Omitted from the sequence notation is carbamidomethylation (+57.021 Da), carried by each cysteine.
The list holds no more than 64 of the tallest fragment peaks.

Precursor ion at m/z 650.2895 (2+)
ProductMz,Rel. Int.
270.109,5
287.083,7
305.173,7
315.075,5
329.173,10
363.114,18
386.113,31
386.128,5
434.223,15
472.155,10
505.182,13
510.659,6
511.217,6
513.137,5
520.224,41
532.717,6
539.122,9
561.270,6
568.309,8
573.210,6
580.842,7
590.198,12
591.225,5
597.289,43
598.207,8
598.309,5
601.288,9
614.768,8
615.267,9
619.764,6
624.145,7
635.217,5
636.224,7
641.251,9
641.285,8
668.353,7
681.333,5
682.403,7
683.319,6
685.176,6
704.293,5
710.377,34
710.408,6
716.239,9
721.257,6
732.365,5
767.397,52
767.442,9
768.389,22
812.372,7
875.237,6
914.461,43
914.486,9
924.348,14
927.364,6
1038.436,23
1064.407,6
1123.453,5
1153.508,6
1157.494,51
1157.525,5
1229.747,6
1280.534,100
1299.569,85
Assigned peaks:
ion	m/z
b3	386.113
y4	434.223
b5	590.198
y5	597.289
p-98^2+	601.288
y10^2+	614.768
y10^2+ 13C	615.267
p-18^2+	641.285
y6	710.377
y7	767.397
y8	914.461
b9-18	1064.407
y9	1157.494
p	1299.569
Assignment: AAY(ph)FGIYDTAK - 99%
Modifications: phosphorylation on Y3; Calculated monoisotopic mass: 1298.5584 Da; Precursor error: +4.6 ppm; Backbone bonds with an ion: 7 of 10; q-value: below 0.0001; Precursor neutral mass: 1298.564 Da; Order not shown by the fragments: D8-K11

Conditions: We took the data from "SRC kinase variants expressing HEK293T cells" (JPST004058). The biological material was derived from Homo sapiens. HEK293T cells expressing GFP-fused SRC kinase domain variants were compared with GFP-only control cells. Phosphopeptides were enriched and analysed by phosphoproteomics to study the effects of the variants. Experimental condition: strain: HEK293T; material: cell lysate; extract: TiO2 phosphopeptide enrichment. For digestion, trypsin was used.